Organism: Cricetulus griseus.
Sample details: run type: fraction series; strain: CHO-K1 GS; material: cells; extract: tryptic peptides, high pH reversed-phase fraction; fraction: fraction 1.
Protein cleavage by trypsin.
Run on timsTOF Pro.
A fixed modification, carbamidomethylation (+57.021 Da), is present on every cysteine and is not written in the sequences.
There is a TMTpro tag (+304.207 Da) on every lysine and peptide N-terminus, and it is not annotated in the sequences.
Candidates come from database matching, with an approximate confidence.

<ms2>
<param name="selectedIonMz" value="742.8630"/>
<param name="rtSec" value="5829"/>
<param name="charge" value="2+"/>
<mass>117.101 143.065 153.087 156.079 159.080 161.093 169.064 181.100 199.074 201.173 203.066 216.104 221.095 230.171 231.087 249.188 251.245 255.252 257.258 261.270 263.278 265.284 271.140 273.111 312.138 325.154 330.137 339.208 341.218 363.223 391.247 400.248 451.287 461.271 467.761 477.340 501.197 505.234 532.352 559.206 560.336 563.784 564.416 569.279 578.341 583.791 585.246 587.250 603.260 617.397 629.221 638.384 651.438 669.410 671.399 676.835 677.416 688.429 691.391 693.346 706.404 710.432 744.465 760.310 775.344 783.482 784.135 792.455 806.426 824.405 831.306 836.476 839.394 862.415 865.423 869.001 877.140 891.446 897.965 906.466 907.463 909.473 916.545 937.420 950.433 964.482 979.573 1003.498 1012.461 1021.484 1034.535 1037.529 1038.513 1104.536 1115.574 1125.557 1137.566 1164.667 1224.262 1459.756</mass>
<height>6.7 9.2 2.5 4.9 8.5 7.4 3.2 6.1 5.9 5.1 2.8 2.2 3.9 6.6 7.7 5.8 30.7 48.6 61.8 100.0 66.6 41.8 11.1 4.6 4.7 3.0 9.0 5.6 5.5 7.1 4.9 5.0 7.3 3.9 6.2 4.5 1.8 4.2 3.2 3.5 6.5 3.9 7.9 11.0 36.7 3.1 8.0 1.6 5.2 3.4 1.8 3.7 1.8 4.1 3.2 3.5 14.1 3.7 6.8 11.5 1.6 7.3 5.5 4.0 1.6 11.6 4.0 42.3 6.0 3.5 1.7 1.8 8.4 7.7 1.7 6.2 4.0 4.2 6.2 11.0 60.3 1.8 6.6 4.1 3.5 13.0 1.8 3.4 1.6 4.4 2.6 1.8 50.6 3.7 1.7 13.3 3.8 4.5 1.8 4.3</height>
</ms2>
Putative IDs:
1. SSVVDDMVQSN: 95%
Chemical formula: C54[13C]7H102N14[15N]2O24S; Theoretical neutral mass: 1483.7149 Da; Mass error: -2.3 ppm; Matched intensity: 24%; Termini: one end was not made by the enzyme; Order not fixed by the main ion series: S1-V3, Q9-N11
Peak identities:
- 578.341: b3 +SSV
- 677.416: b4 +V
- 792.455: b5 +D
- 907.463: b6 +D
- 1038.513: b7 +M
- 1137.566: b8 +V
- 203.066: y2-NH3
- 330.137: y3-H2O
- 461.271: b2-H2O
- 560.336: b3-H2O
- 451.287: a2